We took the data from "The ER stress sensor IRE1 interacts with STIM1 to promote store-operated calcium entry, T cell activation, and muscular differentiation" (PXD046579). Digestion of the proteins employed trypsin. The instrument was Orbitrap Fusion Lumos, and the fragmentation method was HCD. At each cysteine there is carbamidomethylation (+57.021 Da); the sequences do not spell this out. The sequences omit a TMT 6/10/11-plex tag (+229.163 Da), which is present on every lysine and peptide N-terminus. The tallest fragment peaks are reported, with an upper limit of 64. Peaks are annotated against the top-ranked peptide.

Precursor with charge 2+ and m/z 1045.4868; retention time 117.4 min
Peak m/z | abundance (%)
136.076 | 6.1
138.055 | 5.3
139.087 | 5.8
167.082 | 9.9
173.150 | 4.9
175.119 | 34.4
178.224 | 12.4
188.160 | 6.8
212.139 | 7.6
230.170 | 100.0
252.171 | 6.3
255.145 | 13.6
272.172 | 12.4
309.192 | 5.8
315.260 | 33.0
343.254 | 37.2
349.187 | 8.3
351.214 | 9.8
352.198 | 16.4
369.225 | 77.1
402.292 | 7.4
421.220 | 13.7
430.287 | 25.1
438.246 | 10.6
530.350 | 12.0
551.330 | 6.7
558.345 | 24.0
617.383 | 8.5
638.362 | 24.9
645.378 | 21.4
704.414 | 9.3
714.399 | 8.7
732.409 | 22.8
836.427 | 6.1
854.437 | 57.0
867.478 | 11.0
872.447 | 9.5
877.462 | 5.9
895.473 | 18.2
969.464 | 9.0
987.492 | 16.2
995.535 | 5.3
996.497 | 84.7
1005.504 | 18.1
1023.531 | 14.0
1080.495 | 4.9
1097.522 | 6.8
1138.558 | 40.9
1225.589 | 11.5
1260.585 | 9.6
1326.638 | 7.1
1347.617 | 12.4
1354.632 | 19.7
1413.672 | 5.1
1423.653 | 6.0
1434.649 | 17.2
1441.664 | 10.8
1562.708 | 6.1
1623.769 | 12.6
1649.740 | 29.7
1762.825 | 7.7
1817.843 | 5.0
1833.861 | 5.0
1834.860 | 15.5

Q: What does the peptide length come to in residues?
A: A total of 16 residues.

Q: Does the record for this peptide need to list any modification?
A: Yes, the peptide is modified: phosphorylation on S13.

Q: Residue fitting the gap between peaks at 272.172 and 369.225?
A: The distance between the peaks is 97.053, which fits the residue mass of proline (P), 97.053.

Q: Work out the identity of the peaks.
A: 175.119 = y1 +R, 272.172 = y2 +P, 369.225 = y3 +P, 343.254 = b1 +L, 430.287 = b2 +S, 558.345 = b3 +Q, 645.378 = b4 +S, 732.409 = b5 +S, 895.473 = b6 +Y, 1023.531 = b7 +Q, 1138.558 = b8 +D, 1225.589 = b9 +S, 1354.632 = b10 +E, 1441.664 = b11 +S, 255.145 = y2-17, 351.214 = y3-18, 352.198 = y3-17, 438.246 = y4-98, 551.330 = y5-98, 638.362 = y6-98, 854.437 = y8-98, 969.464 = y9-98, 1097.522 = y10-98, 1260.585 = y11-98, 1347.617 = y12-98, 1434.649 = y13-98, 1562.708 = y14-98, 1649.740 = y15-98, 714.399 = b5-18, 877.462 = b6-18, 1423.653 = b11-18, 1623.769 = b13-98, 315.260 = a1, 402.292 = a2, 530.350 = a3, 617.383 = a4, 704.414 = a5, 867.478 = a6, 995.535 = a7, 1326.638 = a10, 1413.672 = a11, 996.497 = precursor-98(2+), 136.076 = imm(Y), 230.170 = cleaved tag

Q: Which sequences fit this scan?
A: LSQSSYQDSESLS(+79.97)PPR
Posterior probability: 99%
Could also be: -

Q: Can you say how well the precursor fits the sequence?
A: The calculated value is m/z 1045.4857, and the resulting error is +1.1 ppm.

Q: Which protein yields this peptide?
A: Lamina-associated polypeptide 2, isoforms alpha/zeta (Tmpo, Q61033), residues 410 to 425.